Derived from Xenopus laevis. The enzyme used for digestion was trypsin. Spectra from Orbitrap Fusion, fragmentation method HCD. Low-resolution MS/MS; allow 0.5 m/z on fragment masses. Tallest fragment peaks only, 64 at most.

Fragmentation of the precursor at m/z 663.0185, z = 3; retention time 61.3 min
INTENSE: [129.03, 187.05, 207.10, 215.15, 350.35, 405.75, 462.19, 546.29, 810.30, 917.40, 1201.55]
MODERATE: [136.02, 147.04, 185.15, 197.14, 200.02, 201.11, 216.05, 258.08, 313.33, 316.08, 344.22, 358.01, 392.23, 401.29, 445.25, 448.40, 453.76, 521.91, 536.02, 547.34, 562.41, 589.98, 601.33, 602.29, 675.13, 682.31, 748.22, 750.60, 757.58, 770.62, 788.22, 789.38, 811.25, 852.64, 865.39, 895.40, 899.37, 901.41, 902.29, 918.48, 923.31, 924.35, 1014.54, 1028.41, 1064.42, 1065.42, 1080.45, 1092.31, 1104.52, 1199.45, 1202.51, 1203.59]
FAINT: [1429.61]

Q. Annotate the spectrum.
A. 147.04 y1 | 546.29 y5 | 675.13 y6 | 788.22 y7 | 917.40 y8 | 1064.42 y9 | 313.33 b5²⁺ | 682.31 b6 | 810.30 b7 | 405.75 b7²⁺ | 462.19 b8²⁺ | 536.02 b9²⁺ | 1199.45 b10 | 129.03 y1-H2O | 258.08 y2-H2O | 899.37 y8-H2O | 547.34 y5 iso1 | 811.25 b7 iso1 | 918.48 y8 iso1

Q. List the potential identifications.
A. AHRFLGQLFEIEGNVEK 0.99

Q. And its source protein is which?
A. Nuclear pore complex protein Nup153 (ranbp2.L, A0A8J1MB46), residues 62 to 78 (not unique: other genes encoding it, 2).

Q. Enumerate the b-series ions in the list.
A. b5, b6, b7, b8, b9 and b10.

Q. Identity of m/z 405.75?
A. What appears at m/z 405.75 is b7²⁺, namely the first 7 residues (AHRFLGQ), charge 2+.